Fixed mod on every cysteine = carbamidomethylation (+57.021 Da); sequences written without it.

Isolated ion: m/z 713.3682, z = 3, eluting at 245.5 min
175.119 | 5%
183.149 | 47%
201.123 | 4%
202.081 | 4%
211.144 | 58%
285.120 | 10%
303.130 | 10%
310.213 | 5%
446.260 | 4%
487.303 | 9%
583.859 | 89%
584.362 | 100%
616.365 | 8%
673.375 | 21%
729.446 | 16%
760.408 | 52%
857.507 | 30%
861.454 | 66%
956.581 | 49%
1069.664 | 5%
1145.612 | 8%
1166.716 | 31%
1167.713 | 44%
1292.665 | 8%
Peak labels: 175.119 (y1), 487.303 (y4), 673.375 (y5), 760.408 (y6), 861.454 (y7), 1145.612 (y10), 1292.665 (y11), 202.081 (b2), 303.130 (b3), 285.120 (b3-H2O)
Match: SNTLTESIFGNLTSWQIAR (99%)
Modified residues: none; Molecular formula: C94H148N26O31; Theoretical neutral mass: 2137.0804 Da; Precursor mass error: +1.1 ppm; Cleavages seen: 9 of 18; From protein: Acetyl-coenzyme A carboxylase carboxyl transferase subunit alpha (accA, Q88MG4); Protein's organism: Pseudomonas putida; Residues whose order the peaks leave open: S1-N2, L4-I8, G10-L12, Q16-A18

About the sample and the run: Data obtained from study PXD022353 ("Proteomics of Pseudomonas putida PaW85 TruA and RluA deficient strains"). This one is from Pseudomonas putida KT2440. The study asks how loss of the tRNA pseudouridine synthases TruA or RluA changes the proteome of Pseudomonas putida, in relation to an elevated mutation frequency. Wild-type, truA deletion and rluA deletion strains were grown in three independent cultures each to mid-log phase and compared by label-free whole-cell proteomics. Sample details: strain: PaW85 (KT2440 isogenic); material: whole cells; genotype: rluA deletion; medium: M9 glucose + casamino acids; time: mid-log phase. Digestion of the proteins employed trypsin. The instrument was LTQ Orbitrap XL.